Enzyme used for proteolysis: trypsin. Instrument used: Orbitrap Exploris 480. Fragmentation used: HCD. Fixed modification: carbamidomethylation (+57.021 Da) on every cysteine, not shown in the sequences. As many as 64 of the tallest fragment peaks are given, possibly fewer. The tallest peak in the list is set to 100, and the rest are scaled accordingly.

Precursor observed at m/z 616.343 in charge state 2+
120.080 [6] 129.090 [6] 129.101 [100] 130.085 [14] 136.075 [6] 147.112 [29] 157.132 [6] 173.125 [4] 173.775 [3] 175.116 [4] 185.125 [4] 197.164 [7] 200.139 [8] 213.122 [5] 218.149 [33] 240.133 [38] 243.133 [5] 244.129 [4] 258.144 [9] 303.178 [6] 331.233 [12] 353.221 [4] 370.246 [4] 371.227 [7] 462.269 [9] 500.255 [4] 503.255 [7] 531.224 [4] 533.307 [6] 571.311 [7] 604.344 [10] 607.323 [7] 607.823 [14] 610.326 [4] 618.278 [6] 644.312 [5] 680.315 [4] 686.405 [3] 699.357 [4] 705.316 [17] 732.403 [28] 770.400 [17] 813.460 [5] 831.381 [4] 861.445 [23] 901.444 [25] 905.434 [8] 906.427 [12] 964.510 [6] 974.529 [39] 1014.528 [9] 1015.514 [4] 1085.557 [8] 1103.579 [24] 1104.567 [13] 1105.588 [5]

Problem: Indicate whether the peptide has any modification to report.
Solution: No, none.

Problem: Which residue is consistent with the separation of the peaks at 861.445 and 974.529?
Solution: Measured gap 113.084 versus residue mass 113.084: a match to leucine or isoleucine (L/I).

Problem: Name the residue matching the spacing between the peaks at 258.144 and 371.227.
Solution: They sit 113.083 apart, and that matches leucine or isoleucine (L/I) (residue mass 113.084).

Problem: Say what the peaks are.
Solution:
y(1) 147.112
y(2) 218.149
y(3) 331.233
y(4) 462.269
y(5) 533.307
y(6) 604.344
y(8) 732.403
y(9) 861.445
y(10) 974.529
y(11) 1103.579
b(2) 258.144
b(3) 371.227
b(7) 699.357
b(8) 770.400
b(9) 901.444
b(10) 1014.528
b(11) 1085.557
y(1)-H2O 129.101
y(1)-NH3 130.085
y(2)-H2O 200.139
b(2)-H2O 240.133
b(3)-H2O 353.221
precursor-H2O++ 607.323
precursor-NH3++ 607.823
internal EL 243.133

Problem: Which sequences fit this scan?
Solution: KELEGAAAMLAK
ID confidence: probable, 90%

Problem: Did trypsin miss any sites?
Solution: The enzyme failed to cut after K1, giving a count of 1.